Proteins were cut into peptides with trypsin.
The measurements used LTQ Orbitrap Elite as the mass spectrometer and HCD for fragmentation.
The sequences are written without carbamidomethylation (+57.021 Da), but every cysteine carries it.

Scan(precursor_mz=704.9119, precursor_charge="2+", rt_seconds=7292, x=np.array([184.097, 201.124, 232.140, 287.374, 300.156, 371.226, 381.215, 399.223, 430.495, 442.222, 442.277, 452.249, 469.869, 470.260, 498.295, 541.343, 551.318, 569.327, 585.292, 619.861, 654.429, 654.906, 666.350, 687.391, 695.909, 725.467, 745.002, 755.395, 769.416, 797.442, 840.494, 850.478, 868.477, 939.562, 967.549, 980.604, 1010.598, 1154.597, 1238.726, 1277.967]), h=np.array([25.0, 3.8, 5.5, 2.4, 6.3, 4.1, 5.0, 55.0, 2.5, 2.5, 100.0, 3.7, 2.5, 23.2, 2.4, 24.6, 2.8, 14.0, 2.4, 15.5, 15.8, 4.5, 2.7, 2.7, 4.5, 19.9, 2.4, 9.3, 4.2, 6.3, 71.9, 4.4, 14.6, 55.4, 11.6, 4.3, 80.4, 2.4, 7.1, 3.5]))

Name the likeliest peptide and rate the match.
GLK[Succinyl]AVDALVPIGR
Confidence: fairly confident

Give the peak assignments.
y2+ (232.140), internal-K[Succinyl]A (300.156), a3+ (371.226), b3-H2O+ (381.215), b3+ (399.223), y4+ (442.277), b4-H2O+ (452.249), b4+ (470.260), y5+ (541.343), b5-H2O+ (551.318), b5+ (569.327), y11++ (619.861), y6+ (654.429), b6-H2O+ (666.350), precursor-H2O++ (695.909), y7+ (725.467), b7+ (755.395), y8+ (840.494), b8+ (868.477), y9+ (939.562), b9+ (967.549), y10+ (1010.598)

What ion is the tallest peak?
That's y4+ at m/z 442.277, in other words the last 4 residues (PIGR), charge 1+.

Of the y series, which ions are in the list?
y2, y4, y5, y6, y7, y8, y9, y10 and y11.